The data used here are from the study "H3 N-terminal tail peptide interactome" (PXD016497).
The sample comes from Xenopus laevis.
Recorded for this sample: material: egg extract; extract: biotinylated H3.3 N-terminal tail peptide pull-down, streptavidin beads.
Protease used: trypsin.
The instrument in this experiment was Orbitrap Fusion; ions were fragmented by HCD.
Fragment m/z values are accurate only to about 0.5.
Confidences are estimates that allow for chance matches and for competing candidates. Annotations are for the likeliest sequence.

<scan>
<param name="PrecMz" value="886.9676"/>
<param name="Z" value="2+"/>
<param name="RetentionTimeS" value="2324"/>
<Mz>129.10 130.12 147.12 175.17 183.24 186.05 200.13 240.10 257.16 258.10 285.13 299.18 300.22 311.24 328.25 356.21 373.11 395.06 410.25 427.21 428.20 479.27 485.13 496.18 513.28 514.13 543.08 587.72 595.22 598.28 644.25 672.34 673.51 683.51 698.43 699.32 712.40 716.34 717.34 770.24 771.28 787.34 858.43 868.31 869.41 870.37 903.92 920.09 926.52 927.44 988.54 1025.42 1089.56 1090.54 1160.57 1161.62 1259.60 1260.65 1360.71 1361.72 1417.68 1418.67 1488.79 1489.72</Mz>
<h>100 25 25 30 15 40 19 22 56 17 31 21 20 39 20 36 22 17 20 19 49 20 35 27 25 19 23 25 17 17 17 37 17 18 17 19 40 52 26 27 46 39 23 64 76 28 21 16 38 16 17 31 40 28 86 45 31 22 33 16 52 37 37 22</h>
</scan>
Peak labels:
mz,ion
129.10,y1-H2O
1160.57,y10
257.16,a4
1417.68,y13
1161.62,y10 13C
712.40,y6
186.05,b3
1089.56,y9
926.52,y8
1418.67,y13 13C
1488.79,y14
356.21,b5
485.13,y4
1360.71,y12
1259.60,y11
285.13,b4
1090.54,y9 13C
496.18,b7-H2O
147.12,y1
858.43,y17^2
1260.65,y11 13C
1489.72,y14 13C
328.25,a5
598.28,y5
395.06,b6-H2O
595.22,b8-H2O
1361.72,y12 13C
927.44,y8 13C
Hits:
1) GGAVAGTVAYTLNINHSK	0.99
Calculated monoisotopic mass: 1771.9217 Da | Precursor neutral mass: 1771.921 Da | Order not shown by the fragments: G2-A3, T11-L12, N15-S17